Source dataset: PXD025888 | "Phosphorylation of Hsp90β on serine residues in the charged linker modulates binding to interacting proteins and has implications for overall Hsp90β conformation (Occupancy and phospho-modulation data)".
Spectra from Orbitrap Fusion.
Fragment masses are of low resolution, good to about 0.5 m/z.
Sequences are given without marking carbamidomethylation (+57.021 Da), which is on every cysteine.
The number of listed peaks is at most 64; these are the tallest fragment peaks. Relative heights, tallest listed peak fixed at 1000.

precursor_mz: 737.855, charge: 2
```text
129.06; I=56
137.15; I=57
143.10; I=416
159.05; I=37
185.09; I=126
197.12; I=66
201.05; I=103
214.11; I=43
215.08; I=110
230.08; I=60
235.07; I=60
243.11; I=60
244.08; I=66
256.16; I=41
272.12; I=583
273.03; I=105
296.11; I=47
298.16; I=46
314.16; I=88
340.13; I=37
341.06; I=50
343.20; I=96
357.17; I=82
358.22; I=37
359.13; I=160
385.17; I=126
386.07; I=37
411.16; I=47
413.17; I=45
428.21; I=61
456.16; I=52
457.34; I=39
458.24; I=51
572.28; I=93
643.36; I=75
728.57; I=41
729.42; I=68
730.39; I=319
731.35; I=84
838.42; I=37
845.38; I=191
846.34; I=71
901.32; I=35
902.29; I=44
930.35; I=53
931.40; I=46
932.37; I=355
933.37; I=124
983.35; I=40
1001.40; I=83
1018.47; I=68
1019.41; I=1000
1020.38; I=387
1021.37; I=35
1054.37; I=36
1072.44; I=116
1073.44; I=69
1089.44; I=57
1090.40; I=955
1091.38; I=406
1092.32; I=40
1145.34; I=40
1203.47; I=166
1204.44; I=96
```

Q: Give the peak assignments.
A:
- y1, 185.09
- y3, 359.13
- y4, 458.24
- y5, 572.28
- y6, 643.36
- y7, 730.39
- y8, 845.38
- y9, 932.37
- y10, 1019.41
- y11, 1090.40
- b2, 143.10
- b4, 385.17
- b5, 456.16
- y3-H2O, 341.06
- y10-H2O, 1001.40
- y11-H2O, 1072.44
- a3, 244.08
- a4, 357.17
- a5, 428.21
- y2 or b3, 272.12
- b13 or y12, 1203.47
- b4 13C, 386.07
- y7 13C, 731.35
- y8 13C, 846.34
- y9 13C, 933.37
- y10 13C, 1020.38
- y11 13C, 1091.38

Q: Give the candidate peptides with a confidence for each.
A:
1) AAEIASSDSANVSSR[+10.0083], probability 99%

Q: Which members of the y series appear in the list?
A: y1, y3, y4, y5, y6, y7, y8, y9, y10 and y11.